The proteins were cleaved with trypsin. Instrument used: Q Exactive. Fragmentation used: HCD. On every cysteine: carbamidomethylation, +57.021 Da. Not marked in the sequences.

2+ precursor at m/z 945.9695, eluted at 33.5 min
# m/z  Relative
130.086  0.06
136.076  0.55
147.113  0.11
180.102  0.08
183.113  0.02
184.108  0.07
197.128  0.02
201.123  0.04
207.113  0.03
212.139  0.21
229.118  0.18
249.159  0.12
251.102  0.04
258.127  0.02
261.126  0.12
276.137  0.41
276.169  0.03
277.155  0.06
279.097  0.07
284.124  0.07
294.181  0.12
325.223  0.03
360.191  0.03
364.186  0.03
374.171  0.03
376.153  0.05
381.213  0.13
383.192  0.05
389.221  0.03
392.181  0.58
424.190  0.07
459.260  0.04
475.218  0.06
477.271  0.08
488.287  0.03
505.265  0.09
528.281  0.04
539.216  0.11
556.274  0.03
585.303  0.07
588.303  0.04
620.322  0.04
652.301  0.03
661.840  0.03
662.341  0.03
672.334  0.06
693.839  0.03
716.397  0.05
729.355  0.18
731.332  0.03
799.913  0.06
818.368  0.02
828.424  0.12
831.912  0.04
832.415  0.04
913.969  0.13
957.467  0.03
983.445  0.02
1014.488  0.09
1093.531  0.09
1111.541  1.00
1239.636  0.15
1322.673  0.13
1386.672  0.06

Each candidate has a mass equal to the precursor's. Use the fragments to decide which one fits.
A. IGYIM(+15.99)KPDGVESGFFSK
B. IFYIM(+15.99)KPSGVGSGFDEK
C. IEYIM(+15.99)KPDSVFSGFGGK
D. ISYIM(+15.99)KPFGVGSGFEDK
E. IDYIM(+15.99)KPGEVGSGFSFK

Answer: E, IDYIM(+15.99)KPGEVGSGFSFK. The b and y ion matches total 6 for A, 1 for B, 2 for C, 4 for D and 21 for E.

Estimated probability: 0.99
Explained peaks: y1-NH3 = 130.086, immonium Y = 136.076, y1 = 147.113, a2 = 201.123, b2 = 229.118, int DY-CO = 251.102, int IM(+15.99) = 261.126, int M(+15.99)K = 276.137, y2-H2O = 276.169, y2-NH3 = 277.155, int DY = 279.097, int PGE = 284.124, y2 = 294.181, a3 = 364.186, b3-H2O = 374.171, y3 = 381.213, int PGEV = 383.192, int IM(+15.99)K = 389.221, b3 = 392.181, int YIM(+15.99) = 424.190, a4 = 477.271, b4 = 505.265, y4 = 528.281, int DYIM(+15.99) = 539.216, y11 2+ = 556.274, y5 = 585.303, b5-CH4SO = 588.303, y12 2+ = 620.322, b5 = 652.301, y13-CH4SO 2+ = 661.840, y13-CH4SO 2+ isotope = 662.341, y6 = 672.334, y13 2+ = 693.839, b6-CH4SO = 716.397, y7 = 729.355, y15-CH4SO 2+ = 799.913, y8 = 828.424, y15 2+ = 831.912, y15 2+ isotope = 832.415, precursor-CH4SO 2+ = 913.969, y9 = 957.467, y10 = 1014.488, y11-H2O = 1093.531, y11 = 1111.541, y12 = 1239.636, y13-CH4SO = 1322.673, y13 = 1386.672